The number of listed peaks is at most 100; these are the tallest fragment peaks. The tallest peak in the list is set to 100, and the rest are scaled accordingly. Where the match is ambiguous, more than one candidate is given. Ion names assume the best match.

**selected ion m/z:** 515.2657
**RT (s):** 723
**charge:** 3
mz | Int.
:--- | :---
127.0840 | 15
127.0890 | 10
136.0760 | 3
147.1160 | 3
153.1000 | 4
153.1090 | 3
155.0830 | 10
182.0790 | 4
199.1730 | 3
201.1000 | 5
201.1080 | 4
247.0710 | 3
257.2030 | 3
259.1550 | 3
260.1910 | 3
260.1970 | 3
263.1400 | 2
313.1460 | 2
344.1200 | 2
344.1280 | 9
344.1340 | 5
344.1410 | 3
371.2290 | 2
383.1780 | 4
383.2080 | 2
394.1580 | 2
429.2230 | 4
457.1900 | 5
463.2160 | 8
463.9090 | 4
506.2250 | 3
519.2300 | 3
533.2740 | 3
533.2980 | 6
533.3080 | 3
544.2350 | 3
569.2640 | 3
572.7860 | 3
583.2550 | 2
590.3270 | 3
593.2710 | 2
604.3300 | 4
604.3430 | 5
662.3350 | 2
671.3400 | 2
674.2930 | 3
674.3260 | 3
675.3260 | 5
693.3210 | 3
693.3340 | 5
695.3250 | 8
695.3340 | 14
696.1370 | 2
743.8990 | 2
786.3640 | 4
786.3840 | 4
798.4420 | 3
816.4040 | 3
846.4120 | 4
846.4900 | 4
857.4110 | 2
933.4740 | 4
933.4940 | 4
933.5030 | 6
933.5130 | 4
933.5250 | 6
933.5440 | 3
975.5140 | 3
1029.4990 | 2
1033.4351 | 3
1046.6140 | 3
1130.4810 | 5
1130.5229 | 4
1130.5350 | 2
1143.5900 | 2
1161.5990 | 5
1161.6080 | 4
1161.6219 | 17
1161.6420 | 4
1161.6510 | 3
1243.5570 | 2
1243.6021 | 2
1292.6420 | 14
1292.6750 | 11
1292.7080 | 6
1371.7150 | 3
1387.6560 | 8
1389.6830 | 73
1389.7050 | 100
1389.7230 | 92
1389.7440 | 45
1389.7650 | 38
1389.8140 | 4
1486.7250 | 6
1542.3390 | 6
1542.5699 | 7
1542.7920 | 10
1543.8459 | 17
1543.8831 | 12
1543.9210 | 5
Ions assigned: 147.1160 y1+ +K, 260.1970 y2+ +I, 533.2980 y5+ +SGE, 604.3300 y6+ +A, 846.4900 y8+ +NK, 933.5030 y9+ +S, 1046.6140 y10+ +I, 1161.6080 y11+ +D, 1292.6420 y12+ +M, 1389.7050 y13+ +P, 695.3340 y13++, 463.9090 y13+++, 1486.7250 y14+ +P, 743.8990 y14++, 155.0830 b2+ +GP, 383.1780 b4+ +PM, 371.2290 y3-H2O+, 429.2230 y4-NH3+, 1143.5900 y11-H2O+, 572.7860 y11-NH3++, 1371.7150 y13-H2O+, 593.2710 b6-H2O+, 569.2640 b12-H2O++, 127.0890 a2+, 344.1280 int. PMD
Peptide: GPPMDISNKASGEIK
Confidence: 99%
Modifications: none
Chemical formula: C65H110N18O23S
Calculated mass: 1542.7712 Da
Precursor error: +2.6 ppm
Bond coverage: 11 of 14
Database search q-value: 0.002
Protein: Transmembrane 9 superfamily member 2 (TM9SF2, Q99805)
Measured neutral mass: 1542.775 Da
Order taken from the database: N8-K9, S11-E13

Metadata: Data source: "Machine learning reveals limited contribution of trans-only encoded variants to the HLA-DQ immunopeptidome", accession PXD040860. The sample was sourced from Homo sapiens. Recorded for this sample: run type: fraction series; strain: IHW09031; material: HLA-homozygous B lymphoblastoid cells; medium: RPMI with 15% fetal bovine serum and sodium pyruvate; extract: HLA-DQ-bound peptides (SPVL3 antibody affinity eluate); fraction: RP-HPLC fraction 17. The peptides were analyzed without enzymatic digestion. Mass spectrometer used: TripleTOF 5600.